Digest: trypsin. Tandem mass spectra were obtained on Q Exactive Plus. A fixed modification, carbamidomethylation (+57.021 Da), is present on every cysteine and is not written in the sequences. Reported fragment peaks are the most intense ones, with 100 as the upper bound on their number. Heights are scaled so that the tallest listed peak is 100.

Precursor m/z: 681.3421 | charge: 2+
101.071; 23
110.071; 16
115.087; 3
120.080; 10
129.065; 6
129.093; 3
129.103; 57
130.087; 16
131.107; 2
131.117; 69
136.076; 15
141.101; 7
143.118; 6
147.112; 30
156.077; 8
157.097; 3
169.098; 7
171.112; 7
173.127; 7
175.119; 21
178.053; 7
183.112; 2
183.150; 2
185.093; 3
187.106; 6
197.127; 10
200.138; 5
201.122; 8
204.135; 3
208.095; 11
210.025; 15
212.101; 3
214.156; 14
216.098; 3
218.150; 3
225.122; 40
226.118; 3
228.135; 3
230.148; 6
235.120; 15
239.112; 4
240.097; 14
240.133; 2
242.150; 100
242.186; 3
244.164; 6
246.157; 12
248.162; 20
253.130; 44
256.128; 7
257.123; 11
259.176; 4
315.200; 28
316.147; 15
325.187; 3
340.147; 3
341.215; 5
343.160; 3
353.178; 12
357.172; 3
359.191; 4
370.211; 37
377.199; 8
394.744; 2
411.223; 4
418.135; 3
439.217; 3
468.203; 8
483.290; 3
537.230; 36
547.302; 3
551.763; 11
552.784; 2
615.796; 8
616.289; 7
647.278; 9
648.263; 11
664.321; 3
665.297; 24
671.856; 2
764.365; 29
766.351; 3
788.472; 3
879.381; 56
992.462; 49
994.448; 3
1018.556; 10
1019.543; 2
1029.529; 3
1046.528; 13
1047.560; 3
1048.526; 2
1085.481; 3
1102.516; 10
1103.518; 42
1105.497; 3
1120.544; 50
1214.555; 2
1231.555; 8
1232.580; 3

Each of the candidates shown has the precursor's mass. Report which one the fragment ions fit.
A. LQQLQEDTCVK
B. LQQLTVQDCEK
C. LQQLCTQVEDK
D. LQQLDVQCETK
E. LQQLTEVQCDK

D = LQQLDVQCETK. Counting the matched b and y ions gives 7 for A, 7 for B, 7 for C, 12 for D and 7 for E.

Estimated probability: 99%
Matched peaks: 147.112 (y1) | 248.162 (y2) | 377.199 (y3) | 537.230 (y4) | 665.297 (y5) | 764.365 (y6) | 879.381 (y7) | 992.462 (y8) | 1120.544 (y9) | 242.150 (b2) | 370.211 (b3) | 483.290 (b4) | 129.103 (y1-18) | 130.087 (y1-17) | 230.148 (y2-18) | 359.191 (y3-18) | 647.278 (y5-18) | 648.263 (y5-17) | 1102.516 (y9-18) | 1103.518 (y9-17) | 551.763 (y9-18^2) | 1231.555 (y10-17) | 615.796 (y10-18^2) | 616.289 (y10-17^2) | 225.122 (b2-17) | 353.178 (b3-17) | 214.156 (a2) | 200.138 (VQ-28 internal) | 228.135 (VQ internal) | 257.123 (QQ internal) | 343.160 (DVQ internal) | 101.071 (immonium Q)